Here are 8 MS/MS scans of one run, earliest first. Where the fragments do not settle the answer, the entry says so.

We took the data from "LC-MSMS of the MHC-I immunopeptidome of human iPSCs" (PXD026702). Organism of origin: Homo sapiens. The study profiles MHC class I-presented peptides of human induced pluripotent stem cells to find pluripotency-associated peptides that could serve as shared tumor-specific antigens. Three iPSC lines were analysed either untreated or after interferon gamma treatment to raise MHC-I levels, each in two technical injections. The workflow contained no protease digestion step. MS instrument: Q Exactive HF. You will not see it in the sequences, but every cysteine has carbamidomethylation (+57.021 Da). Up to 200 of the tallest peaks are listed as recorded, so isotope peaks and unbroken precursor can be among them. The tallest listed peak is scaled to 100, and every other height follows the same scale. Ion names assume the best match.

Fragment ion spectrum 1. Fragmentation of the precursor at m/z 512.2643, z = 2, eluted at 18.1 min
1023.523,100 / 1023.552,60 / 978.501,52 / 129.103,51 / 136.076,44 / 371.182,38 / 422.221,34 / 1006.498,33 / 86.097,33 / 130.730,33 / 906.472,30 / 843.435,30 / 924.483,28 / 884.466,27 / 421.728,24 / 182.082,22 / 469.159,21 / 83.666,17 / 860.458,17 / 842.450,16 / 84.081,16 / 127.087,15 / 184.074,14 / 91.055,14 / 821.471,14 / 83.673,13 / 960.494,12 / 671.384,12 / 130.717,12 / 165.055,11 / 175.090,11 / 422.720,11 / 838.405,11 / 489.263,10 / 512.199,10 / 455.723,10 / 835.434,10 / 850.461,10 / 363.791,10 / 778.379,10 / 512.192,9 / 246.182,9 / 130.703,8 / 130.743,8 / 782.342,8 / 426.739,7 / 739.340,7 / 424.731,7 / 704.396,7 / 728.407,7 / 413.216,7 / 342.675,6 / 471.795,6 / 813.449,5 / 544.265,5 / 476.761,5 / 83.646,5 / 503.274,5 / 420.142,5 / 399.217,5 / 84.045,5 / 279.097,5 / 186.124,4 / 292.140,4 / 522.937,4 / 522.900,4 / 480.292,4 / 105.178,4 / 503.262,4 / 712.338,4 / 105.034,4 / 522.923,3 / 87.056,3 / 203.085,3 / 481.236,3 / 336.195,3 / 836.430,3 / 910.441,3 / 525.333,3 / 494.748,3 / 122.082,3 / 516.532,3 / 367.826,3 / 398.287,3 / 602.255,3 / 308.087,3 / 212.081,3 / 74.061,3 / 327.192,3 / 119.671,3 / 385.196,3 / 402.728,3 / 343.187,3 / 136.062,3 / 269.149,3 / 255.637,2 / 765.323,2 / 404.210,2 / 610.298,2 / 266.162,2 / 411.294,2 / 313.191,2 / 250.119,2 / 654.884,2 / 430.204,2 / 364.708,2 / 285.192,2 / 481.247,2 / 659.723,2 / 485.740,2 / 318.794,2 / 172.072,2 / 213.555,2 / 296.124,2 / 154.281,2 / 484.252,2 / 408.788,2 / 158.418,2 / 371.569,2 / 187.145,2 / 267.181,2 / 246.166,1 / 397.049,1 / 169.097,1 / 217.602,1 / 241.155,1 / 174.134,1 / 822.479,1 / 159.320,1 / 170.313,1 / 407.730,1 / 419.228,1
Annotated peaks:
  1023.523 parent
  136.076 imm. Y
  86.097 imm. L/I
  421.728 b8++
  182.082 y1
  842.450 b8
  84.081 imm. K-NH3
  671.384 b6
  455.723 y8++
  782.342 y7
  728.407 b7
  413.216 b8-NH3++
  279.097 y2-NH3
  503.262 parent-H2O++
  87.056 imm. N
  336.195 b6++
  910.441 y8
  398.287 b3
  74.061 imm. T
  327.192 b6-H2O++
  765.323 y7-NH3
  364.708 b7++
  296.124 y2
Top candidate: IKRTGDGNY (0.99)

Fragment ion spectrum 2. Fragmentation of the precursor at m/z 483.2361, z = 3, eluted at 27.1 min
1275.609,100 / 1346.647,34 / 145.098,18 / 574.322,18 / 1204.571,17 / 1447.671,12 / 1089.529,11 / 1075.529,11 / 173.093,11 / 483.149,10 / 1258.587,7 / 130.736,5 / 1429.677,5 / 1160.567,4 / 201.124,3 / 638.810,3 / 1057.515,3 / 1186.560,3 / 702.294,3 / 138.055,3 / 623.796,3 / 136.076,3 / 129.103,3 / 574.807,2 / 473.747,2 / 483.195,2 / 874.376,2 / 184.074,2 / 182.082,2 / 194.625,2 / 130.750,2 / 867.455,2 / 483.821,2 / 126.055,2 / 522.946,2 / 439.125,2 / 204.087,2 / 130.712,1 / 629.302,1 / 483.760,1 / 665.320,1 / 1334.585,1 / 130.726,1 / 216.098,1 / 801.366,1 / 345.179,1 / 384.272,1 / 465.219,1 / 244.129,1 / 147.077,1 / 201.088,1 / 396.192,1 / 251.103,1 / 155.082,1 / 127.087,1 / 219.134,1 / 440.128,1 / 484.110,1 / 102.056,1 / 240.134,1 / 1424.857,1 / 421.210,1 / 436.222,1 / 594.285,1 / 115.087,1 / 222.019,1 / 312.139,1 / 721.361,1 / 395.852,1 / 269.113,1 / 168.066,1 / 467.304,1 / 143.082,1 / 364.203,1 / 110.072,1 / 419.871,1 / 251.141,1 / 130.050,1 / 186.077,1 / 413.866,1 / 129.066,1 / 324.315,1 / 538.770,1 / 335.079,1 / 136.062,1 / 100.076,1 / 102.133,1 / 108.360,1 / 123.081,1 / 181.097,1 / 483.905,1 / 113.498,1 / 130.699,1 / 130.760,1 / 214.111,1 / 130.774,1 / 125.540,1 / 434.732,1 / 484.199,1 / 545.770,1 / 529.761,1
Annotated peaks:
  1275.609 y10
  1346.647 y11
  145.098 a2
  574.322 y4
  1204.571 y9
  1075.529 y8
  173.093 b2
  1258.587 y10-NH3
  1057.515 y8-H2O
  1186.560 y9-H2O
  473.747 y7++
  874.376 b8
  629.302 y10-H2O++
  801.366 y6-NH3
  345.179 y5++
  244.129 b3
  201.088 internal-AE
  155.082 b2-H2O
  102.056 imm. E
  115.087 internal-AA-CO
  143.082 internal-AA
  529.761 y8-NH3++
Top candidate: TAAEEKEDGRRW (0.99)

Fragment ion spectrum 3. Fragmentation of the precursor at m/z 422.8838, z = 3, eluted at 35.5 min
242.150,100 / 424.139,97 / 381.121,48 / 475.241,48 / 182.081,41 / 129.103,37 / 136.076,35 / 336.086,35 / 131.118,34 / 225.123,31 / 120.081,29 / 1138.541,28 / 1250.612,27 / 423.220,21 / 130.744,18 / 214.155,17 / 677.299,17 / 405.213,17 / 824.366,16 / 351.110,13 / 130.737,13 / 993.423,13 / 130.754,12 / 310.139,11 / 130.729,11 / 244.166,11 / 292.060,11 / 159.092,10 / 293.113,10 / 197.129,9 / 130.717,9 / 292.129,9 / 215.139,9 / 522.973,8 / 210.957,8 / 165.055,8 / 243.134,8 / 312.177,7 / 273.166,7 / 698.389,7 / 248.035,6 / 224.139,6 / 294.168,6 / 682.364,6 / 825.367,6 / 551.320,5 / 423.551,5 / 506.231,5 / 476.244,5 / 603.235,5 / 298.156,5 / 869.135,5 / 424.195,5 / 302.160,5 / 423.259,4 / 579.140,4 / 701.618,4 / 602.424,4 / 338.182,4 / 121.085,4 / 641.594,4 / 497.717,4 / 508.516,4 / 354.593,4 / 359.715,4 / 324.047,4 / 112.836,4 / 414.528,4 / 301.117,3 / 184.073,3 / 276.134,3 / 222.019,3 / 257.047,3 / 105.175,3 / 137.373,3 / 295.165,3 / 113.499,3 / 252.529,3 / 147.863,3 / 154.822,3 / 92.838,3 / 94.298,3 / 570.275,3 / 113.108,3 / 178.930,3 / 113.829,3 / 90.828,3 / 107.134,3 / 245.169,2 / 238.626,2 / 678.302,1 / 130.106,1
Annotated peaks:
  475.241 y3
  182.081 y1
  129.103 b2++
  136.076 imm. Y
  120.081 imm. F
  1138.541 y8
  677.299 y5
  824.366 y6
  993.423 y7-NH3
  159.092 imm. W
  825.367 y6 M+1
  476.244 y3 M+1
  338.182 y2
  121.085 imm. F M+1
  678.302 y5 M+1
Top candidate: KKWFSDHRY (0.99)

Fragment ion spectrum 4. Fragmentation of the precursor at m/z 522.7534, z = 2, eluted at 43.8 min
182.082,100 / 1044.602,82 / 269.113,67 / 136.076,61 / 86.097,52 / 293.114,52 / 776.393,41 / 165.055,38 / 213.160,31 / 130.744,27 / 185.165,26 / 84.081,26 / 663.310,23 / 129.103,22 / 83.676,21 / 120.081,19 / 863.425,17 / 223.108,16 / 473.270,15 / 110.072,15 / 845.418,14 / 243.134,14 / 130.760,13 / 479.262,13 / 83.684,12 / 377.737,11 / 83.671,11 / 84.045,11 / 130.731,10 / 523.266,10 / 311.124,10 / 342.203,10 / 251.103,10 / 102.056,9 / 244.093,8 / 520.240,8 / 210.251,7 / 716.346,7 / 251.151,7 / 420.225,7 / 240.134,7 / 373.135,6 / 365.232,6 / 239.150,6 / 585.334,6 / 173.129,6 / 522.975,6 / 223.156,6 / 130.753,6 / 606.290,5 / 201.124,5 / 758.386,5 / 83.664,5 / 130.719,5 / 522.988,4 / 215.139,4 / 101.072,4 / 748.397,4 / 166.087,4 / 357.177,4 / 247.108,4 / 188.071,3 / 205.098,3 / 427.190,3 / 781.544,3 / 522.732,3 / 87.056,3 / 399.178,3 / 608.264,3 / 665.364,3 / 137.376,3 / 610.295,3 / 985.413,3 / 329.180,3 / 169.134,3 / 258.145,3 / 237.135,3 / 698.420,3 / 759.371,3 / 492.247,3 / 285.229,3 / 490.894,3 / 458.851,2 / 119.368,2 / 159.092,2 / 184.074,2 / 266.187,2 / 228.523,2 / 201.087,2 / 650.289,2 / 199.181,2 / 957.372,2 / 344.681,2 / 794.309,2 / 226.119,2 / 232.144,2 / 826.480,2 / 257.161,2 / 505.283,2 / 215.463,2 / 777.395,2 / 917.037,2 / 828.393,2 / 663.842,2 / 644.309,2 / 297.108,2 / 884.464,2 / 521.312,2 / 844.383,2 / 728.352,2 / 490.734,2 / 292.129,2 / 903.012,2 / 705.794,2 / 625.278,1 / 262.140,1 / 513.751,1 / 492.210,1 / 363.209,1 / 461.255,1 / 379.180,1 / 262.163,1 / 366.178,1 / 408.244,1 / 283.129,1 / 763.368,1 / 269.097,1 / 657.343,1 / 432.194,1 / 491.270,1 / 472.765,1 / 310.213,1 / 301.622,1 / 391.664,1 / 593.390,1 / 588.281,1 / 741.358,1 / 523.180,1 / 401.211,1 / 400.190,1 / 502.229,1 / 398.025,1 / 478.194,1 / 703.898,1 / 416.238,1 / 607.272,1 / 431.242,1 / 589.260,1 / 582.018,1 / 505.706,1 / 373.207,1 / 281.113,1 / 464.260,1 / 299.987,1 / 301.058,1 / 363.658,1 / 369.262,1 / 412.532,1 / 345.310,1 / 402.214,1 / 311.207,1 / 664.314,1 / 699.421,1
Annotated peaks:
  182.082 y1
  269.113 y2
  136.076 imm. Y
  86.097 imm. L/I
  776.393 b7
  84.081 imm. K-NH3
  663.310 b6
  863.425 b8
  845.418 b8-H2O
  84.045 imm. E-H2O
  251.103 y2-H2O
  102.056 imm. E
  244.093 internal-GEG
  420.225 b3
  240.134 b2-NH3
  239.150 b2-H2O
  606.290 b5
  758.386 b7-H2O
  101.072 imm. Q
  748.397 a7
  357.177 internal-GEGL
  258.145 internal-GLS
  759.371 b7-NH3
  257.161 b2
  777.395 b7 M+1
  625.278 y6
  513.751 parent-H2O++
  588.281 b5-H2O
  478.194 internal-QYGE
  607.272 y6-H2O
  589.260 b5-NH3
  664.314 b6 M+1
Top candidate: KQYGEGLSY (0.99)

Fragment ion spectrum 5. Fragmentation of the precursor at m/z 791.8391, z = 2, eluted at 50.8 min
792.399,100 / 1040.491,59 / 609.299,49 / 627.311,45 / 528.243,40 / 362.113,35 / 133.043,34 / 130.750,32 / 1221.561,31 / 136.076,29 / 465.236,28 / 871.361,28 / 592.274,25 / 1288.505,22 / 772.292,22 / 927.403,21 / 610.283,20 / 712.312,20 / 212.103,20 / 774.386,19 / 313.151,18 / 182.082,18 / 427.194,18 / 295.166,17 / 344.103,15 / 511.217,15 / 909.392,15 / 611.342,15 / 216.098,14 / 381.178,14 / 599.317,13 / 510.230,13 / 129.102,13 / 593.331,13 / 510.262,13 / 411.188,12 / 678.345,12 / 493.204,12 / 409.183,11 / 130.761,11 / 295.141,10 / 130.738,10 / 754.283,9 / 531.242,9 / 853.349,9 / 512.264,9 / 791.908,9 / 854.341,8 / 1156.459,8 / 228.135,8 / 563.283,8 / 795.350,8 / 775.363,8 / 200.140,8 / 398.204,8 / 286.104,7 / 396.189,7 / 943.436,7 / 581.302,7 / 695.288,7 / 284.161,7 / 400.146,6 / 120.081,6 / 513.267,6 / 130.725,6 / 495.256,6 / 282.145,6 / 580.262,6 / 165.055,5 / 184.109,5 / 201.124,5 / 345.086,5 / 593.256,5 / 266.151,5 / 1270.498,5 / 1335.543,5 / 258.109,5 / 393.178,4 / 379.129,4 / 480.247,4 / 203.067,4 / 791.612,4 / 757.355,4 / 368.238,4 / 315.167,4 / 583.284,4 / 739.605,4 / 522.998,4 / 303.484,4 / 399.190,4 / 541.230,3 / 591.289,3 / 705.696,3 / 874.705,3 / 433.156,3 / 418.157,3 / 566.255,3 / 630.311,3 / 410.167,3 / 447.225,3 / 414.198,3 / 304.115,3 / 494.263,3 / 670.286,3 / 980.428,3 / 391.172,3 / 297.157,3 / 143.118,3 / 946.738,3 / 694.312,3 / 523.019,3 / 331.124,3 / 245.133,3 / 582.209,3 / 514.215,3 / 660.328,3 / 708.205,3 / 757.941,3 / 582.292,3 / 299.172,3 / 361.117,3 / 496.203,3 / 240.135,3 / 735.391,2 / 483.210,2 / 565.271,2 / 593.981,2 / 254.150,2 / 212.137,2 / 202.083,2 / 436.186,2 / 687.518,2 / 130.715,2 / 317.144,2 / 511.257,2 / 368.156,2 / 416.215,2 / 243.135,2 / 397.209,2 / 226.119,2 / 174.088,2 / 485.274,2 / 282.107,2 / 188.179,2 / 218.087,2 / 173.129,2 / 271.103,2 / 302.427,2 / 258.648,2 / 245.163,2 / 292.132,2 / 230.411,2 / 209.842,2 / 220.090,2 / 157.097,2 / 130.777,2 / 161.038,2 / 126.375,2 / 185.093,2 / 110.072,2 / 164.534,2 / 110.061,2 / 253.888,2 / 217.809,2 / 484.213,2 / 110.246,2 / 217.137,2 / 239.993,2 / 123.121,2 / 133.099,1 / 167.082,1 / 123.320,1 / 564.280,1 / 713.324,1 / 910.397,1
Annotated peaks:
  362.113 b3
  133.043 imm. C(cam)
  1221.561 y11
  136.076 imm. Y
  871.361 b8
  1288.505 b12
  772.292 b7
  712.312 y6
  182.082 y1
  295.166 y2
  344.103 b3-H2O
  510.262 y4
  411.188 internal-PPSE
  754.283 b7-H2O
  853.349 b8-H2O
  854.341 b8-NH3
  1156.459 b11-H2O
  286.104 internal-SDT-H2O
  695.288 y6-NH3
  282.145 internal-PPS
  345.086 b3-NH3
  1270.498 b12-H2O
  418.157 internal-SDTN
  304.115 internal-SDT
  694.312 y6-H2O
  331.124 internal-DTN
  202.083 b2
  174.088 a2
Top candidate: NSCPPSEVSDTNLY (0.90)

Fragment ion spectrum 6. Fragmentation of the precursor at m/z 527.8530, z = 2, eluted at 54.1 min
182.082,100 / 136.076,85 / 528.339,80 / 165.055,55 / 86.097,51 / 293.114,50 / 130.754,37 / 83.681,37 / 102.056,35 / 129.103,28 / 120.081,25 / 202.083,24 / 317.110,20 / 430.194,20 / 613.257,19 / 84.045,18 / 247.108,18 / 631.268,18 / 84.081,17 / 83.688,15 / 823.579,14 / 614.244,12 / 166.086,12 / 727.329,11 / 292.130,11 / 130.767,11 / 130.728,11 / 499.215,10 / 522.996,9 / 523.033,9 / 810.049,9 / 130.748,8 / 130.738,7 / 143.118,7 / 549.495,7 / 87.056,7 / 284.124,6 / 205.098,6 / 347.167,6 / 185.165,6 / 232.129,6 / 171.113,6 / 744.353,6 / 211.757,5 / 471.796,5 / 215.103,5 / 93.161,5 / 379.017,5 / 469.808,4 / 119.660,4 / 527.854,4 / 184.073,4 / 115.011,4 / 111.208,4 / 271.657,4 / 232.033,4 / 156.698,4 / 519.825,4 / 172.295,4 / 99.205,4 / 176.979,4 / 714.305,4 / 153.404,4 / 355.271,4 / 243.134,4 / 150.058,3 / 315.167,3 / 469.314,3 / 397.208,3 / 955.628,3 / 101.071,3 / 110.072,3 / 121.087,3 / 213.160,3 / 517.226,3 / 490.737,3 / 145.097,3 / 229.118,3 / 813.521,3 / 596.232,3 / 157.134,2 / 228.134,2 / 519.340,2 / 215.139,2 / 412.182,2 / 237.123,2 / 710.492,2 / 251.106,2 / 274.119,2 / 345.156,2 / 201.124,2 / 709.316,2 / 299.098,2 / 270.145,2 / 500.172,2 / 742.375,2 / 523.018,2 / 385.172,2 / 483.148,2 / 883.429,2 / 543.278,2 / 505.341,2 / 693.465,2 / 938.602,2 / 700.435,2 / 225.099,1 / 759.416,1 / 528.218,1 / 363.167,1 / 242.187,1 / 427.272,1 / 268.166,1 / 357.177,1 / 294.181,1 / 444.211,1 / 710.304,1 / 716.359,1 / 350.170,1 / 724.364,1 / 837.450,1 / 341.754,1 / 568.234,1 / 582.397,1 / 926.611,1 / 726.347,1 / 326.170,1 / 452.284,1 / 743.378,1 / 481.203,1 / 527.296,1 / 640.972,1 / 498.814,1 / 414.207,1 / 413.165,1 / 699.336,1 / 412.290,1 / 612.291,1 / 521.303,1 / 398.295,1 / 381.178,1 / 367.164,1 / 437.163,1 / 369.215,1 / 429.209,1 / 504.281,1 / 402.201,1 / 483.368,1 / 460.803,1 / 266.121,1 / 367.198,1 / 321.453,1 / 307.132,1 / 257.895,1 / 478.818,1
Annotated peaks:
  86.097 imm. L/I
  84.045 imm. Q-NH3
  84.081 imm. K-NH3
  823.579 b7
  87.056 imm. N
  232.129 y2
  215.103 y2-NH3
  527.854 parent++
  355.271 b3
  469.314 b8++
  101.071 imm. Q
  813.521 y7
  519.340 parent-NH3++
  710.492 b6
  693.465 b6-NH3
  700.435 y6
  242.187 b2
  926.611 y8
  412.290 b7++
  483.368 b4
  460.803 b8-NH3++
Top candidate: KLIKQVLNV (0.90)

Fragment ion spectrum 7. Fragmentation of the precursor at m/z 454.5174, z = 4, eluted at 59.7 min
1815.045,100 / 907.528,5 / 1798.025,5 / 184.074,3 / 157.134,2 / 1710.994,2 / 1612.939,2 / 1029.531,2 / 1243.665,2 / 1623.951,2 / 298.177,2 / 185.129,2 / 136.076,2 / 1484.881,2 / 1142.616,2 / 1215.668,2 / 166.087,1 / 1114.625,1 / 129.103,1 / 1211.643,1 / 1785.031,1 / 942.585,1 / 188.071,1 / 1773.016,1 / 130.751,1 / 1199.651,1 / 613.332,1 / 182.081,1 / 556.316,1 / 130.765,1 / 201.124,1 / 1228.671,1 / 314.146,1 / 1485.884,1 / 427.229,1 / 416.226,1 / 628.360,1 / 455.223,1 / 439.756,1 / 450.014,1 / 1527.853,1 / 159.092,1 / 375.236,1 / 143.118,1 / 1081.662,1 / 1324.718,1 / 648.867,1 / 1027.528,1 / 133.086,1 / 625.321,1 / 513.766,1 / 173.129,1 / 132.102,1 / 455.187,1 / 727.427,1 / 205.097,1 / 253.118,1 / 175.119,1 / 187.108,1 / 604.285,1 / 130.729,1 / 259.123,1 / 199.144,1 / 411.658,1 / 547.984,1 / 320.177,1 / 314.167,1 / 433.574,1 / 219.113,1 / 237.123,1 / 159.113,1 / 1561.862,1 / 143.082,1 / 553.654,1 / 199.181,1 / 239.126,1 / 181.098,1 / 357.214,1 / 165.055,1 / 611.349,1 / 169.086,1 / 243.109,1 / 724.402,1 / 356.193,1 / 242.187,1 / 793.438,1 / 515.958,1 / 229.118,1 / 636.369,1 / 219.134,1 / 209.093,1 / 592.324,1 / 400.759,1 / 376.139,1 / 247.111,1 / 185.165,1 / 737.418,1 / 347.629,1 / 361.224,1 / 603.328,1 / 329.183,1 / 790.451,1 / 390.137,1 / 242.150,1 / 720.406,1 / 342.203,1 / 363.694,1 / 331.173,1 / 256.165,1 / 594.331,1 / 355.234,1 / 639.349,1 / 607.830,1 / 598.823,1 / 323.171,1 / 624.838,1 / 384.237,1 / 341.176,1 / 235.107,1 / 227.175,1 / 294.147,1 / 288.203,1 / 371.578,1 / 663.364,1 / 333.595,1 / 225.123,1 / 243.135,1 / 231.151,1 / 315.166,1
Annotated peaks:
  1815.045 parent
  1710.994 y15-NH3
  1623.951 y14-NH3
  1484.881 y13
  1211.643 b11-NH3
  942.585 y9
  1228.671 b11
  314.146 b3-NH3
  1485.884 y13 M+1
  450.014 parent-H2O++++
  1527.853 b14
  159.092 imm. W
  375.236 y3
  1081.662 y10-NH3
  1324.718 b12-NH3
  175.119 y1
  604.285 b5
  400.759 y7++
  331.173 b3
  288.203 y2
Top candidate: SSRWSLRAAGRLVSIR (0.60); something else (0.40)

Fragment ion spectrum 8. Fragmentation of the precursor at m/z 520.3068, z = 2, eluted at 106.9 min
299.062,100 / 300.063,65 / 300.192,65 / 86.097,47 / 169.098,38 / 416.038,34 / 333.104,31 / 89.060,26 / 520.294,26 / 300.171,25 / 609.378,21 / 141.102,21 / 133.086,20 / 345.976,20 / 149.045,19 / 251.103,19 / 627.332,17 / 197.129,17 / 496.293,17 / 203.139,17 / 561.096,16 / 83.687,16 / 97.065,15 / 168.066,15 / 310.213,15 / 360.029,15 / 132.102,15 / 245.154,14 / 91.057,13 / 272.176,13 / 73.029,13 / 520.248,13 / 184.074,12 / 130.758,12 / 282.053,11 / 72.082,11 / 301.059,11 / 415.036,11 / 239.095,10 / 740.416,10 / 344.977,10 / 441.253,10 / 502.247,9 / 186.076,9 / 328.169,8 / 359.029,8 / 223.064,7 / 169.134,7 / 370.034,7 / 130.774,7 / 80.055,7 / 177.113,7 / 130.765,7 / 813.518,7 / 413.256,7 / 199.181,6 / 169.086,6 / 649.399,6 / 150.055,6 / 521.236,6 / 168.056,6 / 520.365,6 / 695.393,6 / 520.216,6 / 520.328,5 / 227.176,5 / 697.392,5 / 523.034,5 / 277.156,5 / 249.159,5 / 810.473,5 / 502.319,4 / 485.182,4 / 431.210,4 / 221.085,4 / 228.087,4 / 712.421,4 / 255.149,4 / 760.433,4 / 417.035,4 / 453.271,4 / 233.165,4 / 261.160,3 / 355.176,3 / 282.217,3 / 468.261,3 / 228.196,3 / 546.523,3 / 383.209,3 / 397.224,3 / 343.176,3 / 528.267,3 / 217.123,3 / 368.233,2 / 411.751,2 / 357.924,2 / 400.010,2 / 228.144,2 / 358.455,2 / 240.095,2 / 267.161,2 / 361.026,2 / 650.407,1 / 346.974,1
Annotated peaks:
  300.192 y3
  86.097 imm. L/I
  300.171 b2
  627.332 b5
  203.139 y2
  310.213 internal-PVI
  132.102 y1
  272.176 a2
  72.082 imm. V
  740.416 b6
  441.253 internal-LMPV
  328.169 internal-MPV
  431.210 b3
  712.421 a6
  528.267 b4
Top candidate: WLMPVIPAL (0.99)